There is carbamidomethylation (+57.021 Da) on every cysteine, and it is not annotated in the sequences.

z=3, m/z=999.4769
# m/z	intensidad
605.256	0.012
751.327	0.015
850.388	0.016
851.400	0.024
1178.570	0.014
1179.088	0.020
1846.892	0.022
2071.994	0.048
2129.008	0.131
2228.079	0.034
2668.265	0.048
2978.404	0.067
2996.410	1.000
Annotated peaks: [(2071.994, "y20"), (2129.008, "y21"), (2228.079, "y22"), (1178.570, "y23++"), (751.327, "b7-H2O"), (850.388, "b8-H2O"), (2996.410, "p")]
Plausible peptides: {"EPTPSEQVGPEGSGSAAGESRPILTEEER": "weak"}
Measured neutral mass: 2995.409 Da

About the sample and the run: The sample is from Mus musculus. Recorded for this sample: material: sperm from caudal epididymis; time: 8 weeks old; multiplexed genotypes: Tmem232 knockout and wild type. The protease here was trypsin. Instrument = timsTOF Pro. Fragment m/z values are singly charged equivalents where a charge could be assigned, and as recorded otherwise.